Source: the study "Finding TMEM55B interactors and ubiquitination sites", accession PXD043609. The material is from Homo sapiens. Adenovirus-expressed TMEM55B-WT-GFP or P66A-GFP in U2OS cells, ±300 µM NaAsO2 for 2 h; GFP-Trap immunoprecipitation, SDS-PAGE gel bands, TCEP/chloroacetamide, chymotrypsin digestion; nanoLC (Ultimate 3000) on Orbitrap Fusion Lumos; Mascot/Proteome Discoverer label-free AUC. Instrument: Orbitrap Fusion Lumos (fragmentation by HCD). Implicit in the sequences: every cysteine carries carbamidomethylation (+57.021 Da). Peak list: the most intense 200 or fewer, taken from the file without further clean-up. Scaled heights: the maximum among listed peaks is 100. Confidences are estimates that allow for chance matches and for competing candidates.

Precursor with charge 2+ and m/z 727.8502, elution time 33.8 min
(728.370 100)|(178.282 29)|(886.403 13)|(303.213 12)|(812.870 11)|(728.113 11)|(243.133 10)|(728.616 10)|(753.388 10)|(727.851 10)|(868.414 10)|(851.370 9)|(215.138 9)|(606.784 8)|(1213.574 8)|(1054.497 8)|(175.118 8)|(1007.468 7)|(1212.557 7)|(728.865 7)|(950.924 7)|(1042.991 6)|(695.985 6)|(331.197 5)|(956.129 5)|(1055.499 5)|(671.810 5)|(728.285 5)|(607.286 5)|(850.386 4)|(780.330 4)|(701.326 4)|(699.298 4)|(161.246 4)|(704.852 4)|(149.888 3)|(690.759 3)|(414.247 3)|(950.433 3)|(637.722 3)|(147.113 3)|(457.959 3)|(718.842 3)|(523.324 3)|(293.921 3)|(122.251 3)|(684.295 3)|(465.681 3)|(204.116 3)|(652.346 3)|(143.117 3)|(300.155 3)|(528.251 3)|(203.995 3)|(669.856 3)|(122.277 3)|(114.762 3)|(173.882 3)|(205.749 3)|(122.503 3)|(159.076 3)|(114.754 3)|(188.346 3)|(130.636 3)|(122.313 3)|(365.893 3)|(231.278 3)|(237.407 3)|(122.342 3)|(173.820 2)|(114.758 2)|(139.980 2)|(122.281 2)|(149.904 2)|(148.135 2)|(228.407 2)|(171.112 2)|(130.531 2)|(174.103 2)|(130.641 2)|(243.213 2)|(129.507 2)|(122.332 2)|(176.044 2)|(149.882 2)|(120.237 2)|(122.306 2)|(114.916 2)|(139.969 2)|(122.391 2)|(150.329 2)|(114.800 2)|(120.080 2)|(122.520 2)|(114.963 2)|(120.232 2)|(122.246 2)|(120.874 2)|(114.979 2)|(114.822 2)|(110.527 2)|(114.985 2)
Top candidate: IEGTWDTAYDKR
Match confidence: confident, 99%
PTMs: none
Mass error: +1.4 ppm
Intensity explained: 21%
Bond coverage: 8 of 11
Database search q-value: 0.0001
From protein: Adhesion G protein-coupled receptor L3 (ADGRL3, Q9HAR2)
Peaks accounted for: y2 = 303.213, b2 = 243.133, y6 = 753.388, p 2+ = 727.851, y7 = 868.414, a2 = 215.138, y10 2+ = 606.784, y8 = 1054.497, y1 = 175.118, y10 = 1212.557, y8 iso1 = 1055.499, y10 2+ iso1 = 607.286, p-H2O 2+ = 718.842, b6-H2O = 684.295, y5 = 652.346, b3 = 300.155